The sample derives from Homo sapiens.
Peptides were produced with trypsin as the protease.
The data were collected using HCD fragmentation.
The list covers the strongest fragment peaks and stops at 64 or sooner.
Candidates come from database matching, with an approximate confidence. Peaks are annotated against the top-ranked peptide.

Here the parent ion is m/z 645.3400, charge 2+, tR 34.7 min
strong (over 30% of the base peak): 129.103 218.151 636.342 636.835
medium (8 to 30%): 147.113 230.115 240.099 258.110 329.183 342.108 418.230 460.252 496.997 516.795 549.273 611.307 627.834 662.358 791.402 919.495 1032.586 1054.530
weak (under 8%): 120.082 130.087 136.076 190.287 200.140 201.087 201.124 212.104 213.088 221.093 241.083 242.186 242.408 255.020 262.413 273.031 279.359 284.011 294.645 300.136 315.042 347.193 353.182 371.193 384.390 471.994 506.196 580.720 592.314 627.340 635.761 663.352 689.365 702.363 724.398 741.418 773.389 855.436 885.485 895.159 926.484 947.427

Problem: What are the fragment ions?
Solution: 147.11 [y1], 218.15 [y2], 347.19 [y3], 418.23 [y4], 549.27 [y5], 662.36 [y6], 791.40 [y7], 919.50 [y8], 460.25 [y8++], 1032.59 [y9], 516.80 [y9++], 258.11 [b2], 371.19 [b3], 741.42 [b6], 129.10 [y1-H2O], 130.09 [y1-NH3], 200.14 [y2-H2O], 201.12 [y2-NH3], 329.18 [y3-H2O], 773.39 [y7-H2O], 240.10 [b2-H2O], 241.08 [b2-NH3], 353.18 [b3-H2O], 611.31 [b5-NH3], 724.40 [b6-NH3], 855.44 [b7-NH3], 1054.53 [b9-H2O], 230.12 [a2], 636.34 [precursor-H2O++], 636.84 [precursor-NH3++], 201.09 [int AE], 242.19 [int IK]

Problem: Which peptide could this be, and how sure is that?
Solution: QEIKELMAEAK
Confidence: high

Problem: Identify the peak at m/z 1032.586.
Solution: m/z 1032.586 is assigned as y9, that is, the last 9 residues (IKELMAEAK), charge 1+.

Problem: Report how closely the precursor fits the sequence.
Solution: Against the calculated m/z of 645.3421, the error is -3.3 ppm.

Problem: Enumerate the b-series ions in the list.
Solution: b2, b3 and b6.

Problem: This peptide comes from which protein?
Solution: BTB/POZ domain-containing adapter for CUL3-mediated RhoA degradation protein 2 (TNFAIP1, Q13829), residues 99 to 109.